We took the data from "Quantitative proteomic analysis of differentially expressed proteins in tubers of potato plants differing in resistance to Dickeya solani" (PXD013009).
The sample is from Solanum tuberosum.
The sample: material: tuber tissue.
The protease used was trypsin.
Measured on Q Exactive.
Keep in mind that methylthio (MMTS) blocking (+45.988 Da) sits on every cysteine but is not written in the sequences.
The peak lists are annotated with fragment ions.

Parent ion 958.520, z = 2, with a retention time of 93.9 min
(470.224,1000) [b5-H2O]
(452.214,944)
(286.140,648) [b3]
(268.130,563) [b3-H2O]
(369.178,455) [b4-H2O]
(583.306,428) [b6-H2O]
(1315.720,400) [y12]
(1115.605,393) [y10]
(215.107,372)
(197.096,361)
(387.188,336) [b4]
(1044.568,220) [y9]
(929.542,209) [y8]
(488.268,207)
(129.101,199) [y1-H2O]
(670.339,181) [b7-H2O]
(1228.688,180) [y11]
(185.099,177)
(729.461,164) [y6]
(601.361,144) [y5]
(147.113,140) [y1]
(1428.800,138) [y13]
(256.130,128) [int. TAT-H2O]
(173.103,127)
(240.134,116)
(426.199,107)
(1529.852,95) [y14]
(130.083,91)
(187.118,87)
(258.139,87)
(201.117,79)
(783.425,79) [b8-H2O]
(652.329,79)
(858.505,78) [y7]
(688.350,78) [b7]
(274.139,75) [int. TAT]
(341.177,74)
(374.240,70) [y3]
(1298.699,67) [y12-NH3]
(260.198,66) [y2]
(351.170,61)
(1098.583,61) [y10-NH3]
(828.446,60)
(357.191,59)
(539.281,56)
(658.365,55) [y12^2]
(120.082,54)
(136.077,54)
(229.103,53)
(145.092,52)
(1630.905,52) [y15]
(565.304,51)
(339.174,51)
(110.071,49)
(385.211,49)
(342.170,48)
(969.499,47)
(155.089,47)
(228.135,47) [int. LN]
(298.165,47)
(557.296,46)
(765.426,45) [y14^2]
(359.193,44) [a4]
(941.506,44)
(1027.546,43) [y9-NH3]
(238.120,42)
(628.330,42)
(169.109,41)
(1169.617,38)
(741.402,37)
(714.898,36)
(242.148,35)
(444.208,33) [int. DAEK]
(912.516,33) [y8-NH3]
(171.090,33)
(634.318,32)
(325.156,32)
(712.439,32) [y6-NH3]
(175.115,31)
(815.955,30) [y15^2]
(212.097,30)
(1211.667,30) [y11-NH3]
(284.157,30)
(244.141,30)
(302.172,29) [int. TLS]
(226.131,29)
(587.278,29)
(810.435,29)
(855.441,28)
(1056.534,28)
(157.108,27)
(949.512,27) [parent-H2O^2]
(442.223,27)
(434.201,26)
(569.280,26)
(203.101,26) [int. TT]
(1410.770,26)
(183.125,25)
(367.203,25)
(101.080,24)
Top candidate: [+42.0106]-ATATTLSLADAEKLNNLK (0.99)
Mods: acetylation on the N-terminus | Matched intensity: 60% | Bond coverage: 14 of 17 | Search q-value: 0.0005 | Protein's organism: Solanum tuberosum | Observed mass: 1915.025 Da | Stretches of unproven order: A1-A3, L14-N15